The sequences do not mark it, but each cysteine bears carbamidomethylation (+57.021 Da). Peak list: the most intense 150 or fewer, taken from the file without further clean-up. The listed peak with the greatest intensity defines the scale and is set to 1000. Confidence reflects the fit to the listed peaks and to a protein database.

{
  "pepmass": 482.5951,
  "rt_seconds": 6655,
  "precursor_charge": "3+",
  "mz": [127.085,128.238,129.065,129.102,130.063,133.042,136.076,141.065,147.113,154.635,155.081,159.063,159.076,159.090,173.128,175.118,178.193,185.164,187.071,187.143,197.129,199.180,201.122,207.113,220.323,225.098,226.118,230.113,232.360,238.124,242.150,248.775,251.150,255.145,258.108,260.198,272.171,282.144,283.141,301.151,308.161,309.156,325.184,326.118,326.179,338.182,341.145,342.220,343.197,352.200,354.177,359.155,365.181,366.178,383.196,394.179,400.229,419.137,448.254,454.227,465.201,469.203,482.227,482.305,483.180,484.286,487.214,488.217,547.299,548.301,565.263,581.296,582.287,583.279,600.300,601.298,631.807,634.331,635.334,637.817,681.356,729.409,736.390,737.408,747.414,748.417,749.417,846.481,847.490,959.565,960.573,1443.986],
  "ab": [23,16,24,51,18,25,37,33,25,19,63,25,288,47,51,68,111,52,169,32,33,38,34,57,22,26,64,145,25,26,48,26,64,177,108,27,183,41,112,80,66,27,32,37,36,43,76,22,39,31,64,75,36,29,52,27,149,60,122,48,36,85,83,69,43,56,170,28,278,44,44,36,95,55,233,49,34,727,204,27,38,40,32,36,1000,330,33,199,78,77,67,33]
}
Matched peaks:
175.118  y1+ +R
272.171  y2+ +P
400.229  y3+ +Q
547.299  y4+ +F
634.331  y5+ +S
747.414  y6+ +L
846.481  y7+ +V
959.565  y8+ +L
187.071  b2+ +DA
258.108  b3+ +A
359.155  b4+ +T
487.214  b5+ +Q
600.300  b6+ +L
255.145  y2-NH3+
309.156  y5-NH3++
729.409  y6-H2O+
341.145  b4-H2O+
469.203  b5-H2O+
582.287  b6-H2O+
681.356  b7-H2O+
159.076  a2+
230.113  a3+
173.128  internal-LS-CO
201.122  internal-LS
226.118  internal-QP
242.150  internal-QL
283.141  internal-ATQ-H2O
301.151  internal-ATQ
325.184  internal-TQL-H2O
343.197  internal-TQL
488.217  b5+ iso1
548.301  y4+ iso1
601.298  b6+ iso1
635.334  y5+ iso1
748.417  y6+ iso1
749.417  y6+ iso2
847.490  y7+ iso1
960.573  y8+ iso1
Best candidate: DAATQLVLSFQPR 99%
PTMs: none
Calculated mass: 1444.7674 Da
Precursor mass error: -2.7 ppm
Matched intensity: 72%
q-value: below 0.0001
Protein: G-protein coupled receptor 143 (GPR143, P51810)
Protein positions: 15-27
Protein's organism: Homo sapiens
Neutral mass: 1444.763 Da
Order taken from the database: D1-A2

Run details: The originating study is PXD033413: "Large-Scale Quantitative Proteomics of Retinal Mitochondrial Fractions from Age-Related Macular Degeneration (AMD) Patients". Organism: Homo sapiens. Conditions of this sample: material: retinal pigment epithelium, organelle-enriched fraction; clinical group: early AMD (Minnesota Grading System stage 2). The protein sample was treated with trypsin for digestion. Instrument = Orbitrap Fusion Lumos.